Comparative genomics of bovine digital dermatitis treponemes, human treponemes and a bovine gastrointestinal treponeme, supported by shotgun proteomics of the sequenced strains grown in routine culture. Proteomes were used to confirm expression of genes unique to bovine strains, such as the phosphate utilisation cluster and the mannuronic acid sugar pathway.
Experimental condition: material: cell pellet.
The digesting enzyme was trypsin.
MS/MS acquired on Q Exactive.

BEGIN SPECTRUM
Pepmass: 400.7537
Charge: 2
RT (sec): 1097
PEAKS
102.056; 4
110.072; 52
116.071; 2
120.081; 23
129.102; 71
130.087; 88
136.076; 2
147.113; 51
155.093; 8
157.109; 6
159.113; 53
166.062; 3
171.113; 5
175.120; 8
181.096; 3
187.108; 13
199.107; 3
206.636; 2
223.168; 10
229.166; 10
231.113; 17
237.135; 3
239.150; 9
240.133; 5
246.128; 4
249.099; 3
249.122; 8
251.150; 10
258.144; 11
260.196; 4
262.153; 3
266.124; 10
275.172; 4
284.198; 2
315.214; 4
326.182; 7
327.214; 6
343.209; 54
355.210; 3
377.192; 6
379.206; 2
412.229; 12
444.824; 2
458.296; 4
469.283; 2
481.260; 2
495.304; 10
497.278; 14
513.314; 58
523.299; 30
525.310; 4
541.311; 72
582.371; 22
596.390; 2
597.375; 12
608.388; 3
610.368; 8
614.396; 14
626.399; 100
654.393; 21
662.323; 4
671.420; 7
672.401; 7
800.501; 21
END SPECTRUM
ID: SVRPTLK (fairly high, 95%)
Modifications: none
Elemental formula: C35H65N11O10
Precursor error: +1.6 ppm
Matched intensity: 68%
Bonds covered: 4 of 6
From protein: Pyruvate, phosphate dikinase (ppdK, A0A0B7GVS2)
Location: 841-847
Measured neutral mass: 799.493 Da
Residues the ladder does not order: S1-V2, P4-T5
Annotation: 129.102 y1-H2O | 130.087 y1-NH3 | 147.113 y1 | 159.113 a2 | 171.113 internal PT-CO | 181.096 internal PT-H2O | 187.108 b2 | 199.107 internal PT | 260.196 y2 | 262.153 b5-H2O^2+ | 315.214 a3 | 326.182 b3-NH3 | 343.209 b3 | 355.210 internal RPT | 458.296 y4 | 513.314 a5 | 523.299 b5-H2O | 541.311 b5 | 596.390 y5-H2O | 597.375 y5-NH3 | 614.396 y5 | 626.399 a6 | 654.393 b6 | 800.501 parent